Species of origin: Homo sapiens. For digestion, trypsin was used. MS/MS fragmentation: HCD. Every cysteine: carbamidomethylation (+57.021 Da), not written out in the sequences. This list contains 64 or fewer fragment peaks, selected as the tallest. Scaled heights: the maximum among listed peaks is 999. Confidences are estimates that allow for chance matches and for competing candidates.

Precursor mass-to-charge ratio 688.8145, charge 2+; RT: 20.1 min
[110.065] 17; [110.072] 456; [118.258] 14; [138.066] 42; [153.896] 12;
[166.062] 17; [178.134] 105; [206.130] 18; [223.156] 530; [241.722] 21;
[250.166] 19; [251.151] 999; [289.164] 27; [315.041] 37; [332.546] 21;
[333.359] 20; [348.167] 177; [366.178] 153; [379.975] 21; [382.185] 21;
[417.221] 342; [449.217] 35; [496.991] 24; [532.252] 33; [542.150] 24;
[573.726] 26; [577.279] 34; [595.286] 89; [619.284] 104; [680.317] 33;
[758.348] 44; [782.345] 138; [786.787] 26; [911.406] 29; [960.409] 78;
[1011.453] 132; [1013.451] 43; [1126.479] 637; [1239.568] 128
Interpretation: HLDTQYSDQNR
Reliability: almost certain
Modified residues: none; Precursor mass error: +2.0 ppm; Explained intensity: 88%; Protein's organism: Homo sapiens; Order not fixed by the main ion series: T4-Q5, N10-R11
Peaks accounted for: 110.072 Imm-H, 223.156 a2, 251.151 b2, 289.164 y2, 348.167 b3-H2O, 366.178 b3, 417.221 y3, 449.217 b4-H2O, 532.252 y4, 577.279 b5-H2O, 595.286 b5, 619.284 y5, 758.348 b6, 782.345 y6, 960.409 b8, 1011.453 y8, 1126.479 y9, 1239.568 y10